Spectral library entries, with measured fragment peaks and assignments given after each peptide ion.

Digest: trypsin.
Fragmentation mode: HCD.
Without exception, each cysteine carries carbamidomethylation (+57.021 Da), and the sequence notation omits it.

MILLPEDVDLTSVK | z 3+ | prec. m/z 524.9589
110.072	20	?
120.081	66	?
129.102	24	y1-H2O+
130.087	22	y1-NH3+
136.076	54	?
147.113	32	y1+
159.092	36	?
171.076	15	?
172.116	18	?
175.119	13	?
181.097	14	?
187.108	17	?
199.108	18	?
199.181	15	?
201.124	16	?
216.098	31	?
217.137	62	a2+
219.080	31	?
227.103	17	?
227.176	14	?
245.132	71	b2+
246.182	13	y2+
247.075	23	?
329.183	24	?
341.162	17	?
342.130	47	internal PED
358.216	80	b3+
362.102	22	?
399.730	20	?
400.226	31	?
434.261	29	y4+
471.300	16	b4+
487.267	100	?
531.253	14	?
547.344	24	y5+
662.373	72	y6+
701.399	14	?
761.442	17	y7+
798.452	31	?
876.462	13	y8+
Confidence: 99%

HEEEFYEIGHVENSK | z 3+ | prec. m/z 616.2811
129.103	17	y1-H2O+
136.076	49	imm. Y
141.066	16	?
147.113	13	y1+
156.077	36	?
158.093	10	?
169.061	22	?
173.129	25	?
175.120	22	?
186.088	100	?
186.124	11	?
201.124	22	?
217.083	10	?
240.135	16	?
249.160	15	?
255.146	15	?
267.109	11	b2+
329.128	29	?
337.188	15	?
415.175	20	?
428.198	21	?
486.218	11	?
525.195	12	b4+
559.816	16	?
576.297	12	y5+
583.267	92	?
585.266	15	?
672.264	19	b5+
672.371	11	?
710.440	20	?
730.334	24	?
762.339	31	?
770.380	17	y7+
807.336	11	a6+
831.383	18	?
835.322	12	b6+
875.427	20	?
946.406	22	?
964.367	20	b7+
1005.458	10	?
Confidence: 99%